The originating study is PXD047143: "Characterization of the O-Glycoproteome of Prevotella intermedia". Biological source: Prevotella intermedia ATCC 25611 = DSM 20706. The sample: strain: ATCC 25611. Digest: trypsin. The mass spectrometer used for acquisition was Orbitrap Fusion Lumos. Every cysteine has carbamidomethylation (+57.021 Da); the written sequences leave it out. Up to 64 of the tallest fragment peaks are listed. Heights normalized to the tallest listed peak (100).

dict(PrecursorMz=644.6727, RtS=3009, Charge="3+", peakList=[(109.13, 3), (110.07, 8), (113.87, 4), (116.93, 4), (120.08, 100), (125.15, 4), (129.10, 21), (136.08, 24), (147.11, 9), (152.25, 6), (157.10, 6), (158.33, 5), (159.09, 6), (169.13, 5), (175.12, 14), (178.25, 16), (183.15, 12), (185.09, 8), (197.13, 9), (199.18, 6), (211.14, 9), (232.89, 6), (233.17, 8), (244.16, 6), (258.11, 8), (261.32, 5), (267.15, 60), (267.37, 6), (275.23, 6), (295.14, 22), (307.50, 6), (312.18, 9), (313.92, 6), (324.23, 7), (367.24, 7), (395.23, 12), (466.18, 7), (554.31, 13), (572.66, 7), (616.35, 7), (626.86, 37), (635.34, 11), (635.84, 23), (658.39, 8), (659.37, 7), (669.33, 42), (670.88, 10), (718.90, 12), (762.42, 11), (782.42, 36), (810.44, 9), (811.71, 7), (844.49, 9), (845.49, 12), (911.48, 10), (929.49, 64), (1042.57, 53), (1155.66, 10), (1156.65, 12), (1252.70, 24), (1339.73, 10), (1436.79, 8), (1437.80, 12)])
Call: FFNSPSPILFIDEIHR (0.99)
Calculated monoisotopic mass: 1930.9941 Da
Share of listed intensity explained: 68%
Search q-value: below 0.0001
Precursor neutral mass: 1930.996 Da
Matched peaks: 110.07 Imm-H; 120.08 Imm-F; 157.10 int. SP-CO; 175.12 y1; 183.15 int. PI-CO; 185.09 int. SP; 211.14 int. PI; 267.15 a2; 295.14 b2; 312.18 y2; 324.23 int. PIL; 395.23 int. PSPI; 554.31 y4; 626.86 y10++; 669.33 y5; 718.90 y12++; 762.42 y13++; 782.42 y6; 810.44 y14-H2O++; 911.48 y7-H2O; 929.49 y7; 1042.57 y8; 1155.66 y9; 1156.65 y9 isotope; 1252.70 y10; 1339.73 y11; 1436.79 y12; 1437.80 y12 isotope